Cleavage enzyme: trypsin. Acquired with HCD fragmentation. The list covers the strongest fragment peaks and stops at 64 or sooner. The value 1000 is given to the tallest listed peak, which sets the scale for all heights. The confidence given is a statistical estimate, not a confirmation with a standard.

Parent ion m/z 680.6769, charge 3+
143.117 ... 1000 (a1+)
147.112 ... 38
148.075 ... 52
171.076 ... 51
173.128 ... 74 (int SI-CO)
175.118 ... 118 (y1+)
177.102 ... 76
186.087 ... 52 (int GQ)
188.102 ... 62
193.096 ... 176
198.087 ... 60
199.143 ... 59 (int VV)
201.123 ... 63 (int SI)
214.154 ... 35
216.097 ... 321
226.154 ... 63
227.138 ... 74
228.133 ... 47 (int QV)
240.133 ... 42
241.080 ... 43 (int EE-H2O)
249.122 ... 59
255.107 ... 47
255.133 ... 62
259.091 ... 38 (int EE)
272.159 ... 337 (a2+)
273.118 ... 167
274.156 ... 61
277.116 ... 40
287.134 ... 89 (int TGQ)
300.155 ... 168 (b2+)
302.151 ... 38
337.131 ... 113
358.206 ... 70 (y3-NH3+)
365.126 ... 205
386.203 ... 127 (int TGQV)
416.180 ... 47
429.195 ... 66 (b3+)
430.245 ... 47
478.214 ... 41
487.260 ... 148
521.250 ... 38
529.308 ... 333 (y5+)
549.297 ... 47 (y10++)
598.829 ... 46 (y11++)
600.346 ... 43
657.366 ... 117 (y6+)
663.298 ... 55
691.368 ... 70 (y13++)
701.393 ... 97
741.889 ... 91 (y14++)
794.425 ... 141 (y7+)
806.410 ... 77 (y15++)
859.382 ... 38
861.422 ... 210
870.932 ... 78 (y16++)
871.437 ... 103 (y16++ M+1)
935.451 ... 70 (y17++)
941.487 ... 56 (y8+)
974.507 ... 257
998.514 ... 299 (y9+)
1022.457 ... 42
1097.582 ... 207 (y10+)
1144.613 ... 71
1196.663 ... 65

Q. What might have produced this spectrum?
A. [Carbamidomethyl]-LEEETGQVVGFHQPGSIR
Est. probability: 85%
Other contenders: none in contention

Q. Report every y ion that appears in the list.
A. y1, y5, y6, y7, y8, y9, y10, y11, y13, y14, y15, y16 and y17.

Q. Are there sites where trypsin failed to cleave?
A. Count: 0.